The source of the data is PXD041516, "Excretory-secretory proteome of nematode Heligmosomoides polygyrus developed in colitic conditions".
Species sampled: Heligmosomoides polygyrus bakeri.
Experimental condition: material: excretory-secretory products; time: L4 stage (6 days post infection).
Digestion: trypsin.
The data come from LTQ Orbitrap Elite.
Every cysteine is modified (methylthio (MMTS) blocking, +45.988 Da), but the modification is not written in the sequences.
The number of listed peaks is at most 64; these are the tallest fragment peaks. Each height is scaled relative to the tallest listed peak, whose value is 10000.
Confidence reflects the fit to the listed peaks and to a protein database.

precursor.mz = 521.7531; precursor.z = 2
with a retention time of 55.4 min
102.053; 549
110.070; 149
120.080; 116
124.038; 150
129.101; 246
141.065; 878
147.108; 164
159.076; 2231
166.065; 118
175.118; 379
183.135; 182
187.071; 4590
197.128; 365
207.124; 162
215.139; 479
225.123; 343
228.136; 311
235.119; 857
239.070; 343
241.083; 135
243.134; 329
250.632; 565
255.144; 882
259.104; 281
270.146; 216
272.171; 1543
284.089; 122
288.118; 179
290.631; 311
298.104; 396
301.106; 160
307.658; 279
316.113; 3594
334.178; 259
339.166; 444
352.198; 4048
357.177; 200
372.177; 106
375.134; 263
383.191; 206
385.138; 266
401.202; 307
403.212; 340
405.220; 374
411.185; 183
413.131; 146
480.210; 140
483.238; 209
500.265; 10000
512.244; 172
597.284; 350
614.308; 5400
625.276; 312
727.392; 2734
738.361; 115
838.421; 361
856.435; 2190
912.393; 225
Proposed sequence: GEELNPMPR, 99%
Modifications: none
Molecular formula: C43H71N13O15S
Calculated monoisotopic mass: 1041.4913 Da
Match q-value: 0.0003
From protein: PHA domain (php-1, G3C8V5)
Residues: 188-196
Organism: Heligmosomoides polygyrus
Precursor neutral mass: 1041.492 Da
Residues whose order the peaks leave open: G1-E2
What each peak is: [(500.265, "y4"), (614.308, "y5"), (187.071, "b2"), (316.113, "b3"), (727.392, "y6"), (159.076, "a2"), (856.435, "y7"), (272.171, "y2"), (255.144, "y2-NH3"), (215.139, "internal EL-CO"), (339.166, "internal ELN-H2O"), (298.104, "b3-H2O"), (175.118, "y1"), (838.421, "y7-H2O"), (597.284, "y5-NH3"), (225.123, "internal EL-H2O"), (403.212, "y3"), (243.134, "internal EL"), (228.136, "internal LN"), (307.658, "y5^2+"), (483.238, "y4-NH3"), (357.177, "internal ELN"), (411.185, "b4-H2O"), (288.118, "a3"), (372.177, "internal EEL")]